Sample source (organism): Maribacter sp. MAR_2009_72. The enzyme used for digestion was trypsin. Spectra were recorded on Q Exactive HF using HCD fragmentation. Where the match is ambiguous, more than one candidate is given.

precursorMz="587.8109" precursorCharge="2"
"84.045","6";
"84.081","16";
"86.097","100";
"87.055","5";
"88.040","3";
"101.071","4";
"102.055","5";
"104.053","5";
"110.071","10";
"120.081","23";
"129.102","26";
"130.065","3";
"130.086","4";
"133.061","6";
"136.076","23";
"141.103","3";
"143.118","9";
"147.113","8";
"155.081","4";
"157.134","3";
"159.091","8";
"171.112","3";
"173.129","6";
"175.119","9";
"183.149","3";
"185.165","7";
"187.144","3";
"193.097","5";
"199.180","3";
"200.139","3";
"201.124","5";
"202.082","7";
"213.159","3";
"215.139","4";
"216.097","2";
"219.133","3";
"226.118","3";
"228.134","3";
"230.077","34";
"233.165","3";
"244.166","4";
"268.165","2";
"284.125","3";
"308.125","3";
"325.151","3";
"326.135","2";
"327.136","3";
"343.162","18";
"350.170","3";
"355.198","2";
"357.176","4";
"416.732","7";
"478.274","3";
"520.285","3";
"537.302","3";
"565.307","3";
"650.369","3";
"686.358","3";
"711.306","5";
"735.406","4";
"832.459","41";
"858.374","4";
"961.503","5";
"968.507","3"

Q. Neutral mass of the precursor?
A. 1173.607 Da, found by subtracting 1.00728 from the m/z and multiplying the difference by 2.

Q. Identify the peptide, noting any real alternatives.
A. NDIPGLSSLMK, 99%

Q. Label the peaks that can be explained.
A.
- imm(L/I), 86.10
- y8, 832.46
- b2, 230.08
- y1-H2O, 129.10
- b3, 343.16
- imm(K-NH3), 84.08
- GL-CO internal, 143.12
- y1, 147.11
- y8²⁺, 416.73
- a2, 202.08
- LS-CO internal, 173.13
- LS internal, 201.12
- a1, 87.06
- imm(M), 104.05
- y1-NH3, 130.09
- PG internal, 155.08
- y7, 735.41
- GL internal, 171.11
- y4, 478.27
- imm(D), 88.04
- y5, 565.31
- b3-H2O, 325.15
- PGLS internal, 355.20
- IPG internal, 268.17
- b3-NH3, 326.14

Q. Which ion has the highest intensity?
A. m/z 86.097 is assigned as imm(L/I), that is, the immonium ion of leucine or isoleucine.

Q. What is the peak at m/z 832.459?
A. For m/z 832.459, the assignment is y8: the last 8 residues (PGLSSLMK), charge 1+.

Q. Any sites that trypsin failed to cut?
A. None were missed.

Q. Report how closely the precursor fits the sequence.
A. The theoretical m/z is 587.8105, which gives an error of +0.8 ppm.